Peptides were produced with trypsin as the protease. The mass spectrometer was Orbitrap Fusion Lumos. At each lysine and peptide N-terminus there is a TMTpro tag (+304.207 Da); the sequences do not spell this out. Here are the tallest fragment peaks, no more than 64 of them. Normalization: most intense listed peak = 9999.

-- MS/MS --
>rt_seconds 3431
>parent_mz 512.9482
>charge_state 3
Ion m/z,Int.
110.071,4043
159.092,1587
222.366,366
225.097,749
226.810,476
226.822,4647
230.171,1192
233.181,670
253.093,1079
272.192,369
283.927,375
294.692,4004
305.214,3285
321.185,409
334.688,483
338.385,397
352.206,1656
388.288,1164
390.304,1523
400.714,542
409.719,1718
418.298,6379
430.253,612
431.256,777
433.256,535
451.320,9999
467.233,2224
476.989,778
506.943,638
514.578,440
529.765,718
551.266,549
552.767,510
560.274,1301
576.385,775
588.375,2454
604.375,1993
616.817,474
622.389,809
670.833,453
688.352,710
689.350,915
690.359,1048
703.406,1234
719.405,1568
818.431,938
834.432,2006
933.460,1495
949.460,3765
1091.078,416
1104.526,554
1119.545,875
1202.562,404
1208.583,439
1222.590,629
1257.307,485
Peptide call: LWN[Deamidated]DDHK (prob. 99%)
Calculated monoisotopic mass: 1535.8229 Da
Mass error: -0.1 ppm
Matched intensity: 72%
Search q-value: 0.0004
Precursor neutral mass: 1535.823 Da
Order not shown by the fragments: none
Labelled peaks: imm H = 110.071 | imm W = 159.092 | DH-CO internal = 225.097 | DH internal = 253.093 | y2++ = 294.692 | intact tag = 305.214 | y3++ = 352.206 | a1 = 390.304 | y4-H2O++ = 400.714 | y4++ = 409.719 | b1 = 418.298 | y1 = 451.320 | y5++ = 467.233 | p-H2O+++ = 506.943 | y6-H2O++ = 551.266 | y6++ = 560.274 | a2 = 576.385 | y2 = 588.375 | b2 = 604.375 | y3 = 703.406 | b3 = 719.405 | y4 = 818.431 | b4 = 834.432 | y5 = 933.460 | b5 = 949.460 | y6 = 1119.545